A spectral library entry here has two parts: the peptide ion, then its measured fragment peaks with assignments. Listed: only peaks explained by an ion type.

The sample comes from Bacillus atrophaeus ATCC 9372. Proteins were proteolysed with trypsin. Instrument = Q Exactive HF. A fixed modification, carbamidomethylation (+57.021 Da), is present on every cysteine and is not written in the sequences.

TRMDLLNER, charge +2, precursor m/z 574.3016
84.045	16	immonium E-H2O
86.097	71	immonium L/I
102.055	13	immonium E
112.087	18	immonium R-NH3
175.119	100	y1
241.128	39	b2-NH3
258.154	18	b2
304.162	12	y2
418.204	14	y3
504.221	62	b4
531.283	14	y4
565.286	16	precursor-H2O++
565.781	35	precursor-NH3++
644.372	64	y5
730.391	29	b6
759.395	18	y6
844.436	22	b7
890.437	59	y7
973.473	26	b8
Confidence in the match: good, 90%

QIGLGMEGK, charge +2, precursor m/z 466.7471
84.045	7	immonium E-H2O
84.081	27	immonium K-NH3
86.097	100	immonium L/I
101.071	5	a1
102.056	4	immonium E
104.053	4	immonium M
129.102	37	y1-H2O
130.086	6	y1-NH3
143.118	17	IG-CO internal
147.113	12	y1
171.112	7	IG internal
186.123	4	y2-H2O
204.134	22	y2
214.154	24	a2
224.139	8	b2-H2O
225.123	6	b2-NH3
315.166	9	y3-H2O
333.176	5	y3
457.743	19	precursor-H2O++
458.233	5	precursor-NH3++
464.216	5	y4
521.240	36	y5
691.348	25	y7
711.349	7	b7-H2O
Confidence in the match: firm, 99%

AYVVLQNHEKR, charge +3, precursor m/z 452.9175
136.076	87	immonium Y
171.149	28	VV-CO internal
175.119	22	y1
185.165	10	VL-CO internal
199.144	22	VV internal
207.113	100	a2
213.159	5	VL internal
235.107	39	b2
303.213	17	y2
334.174	7	b3
397.206	6	y6-H2O++
397.699	10	y6-NH3++
406.212	6	y6++
432.256	6	y3
462.753	51	y7++
503.775	10	y8-NH3++
512.288	40	y8++
561.822	34	y9++
569.313	9	y4
683.359	22	y5
811.415	23	y6
924.496	26	y7
1023.560	5	y8
Confidence in the match: firm, 99%

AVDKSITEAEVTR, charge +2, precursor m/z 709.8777
143.118	32	a2
171.112	14	b2
175.120	13	y1
244.129	41	DK internal
276.165	7	y2
286.140	10	b3
375.240	10	y3
414.238	9	b4
567.314	23	y10++
575.319	19	y5
624.825	17	y11++
674.361	8	y12++
700.883	9	precursor-H2O++
704.359	18	y6
805.404	66	y7
918.487	47	y8
1005.515	100	y9
1133.627	13	y10
1248.656	22	y11
Confidence in the match: firm, 99%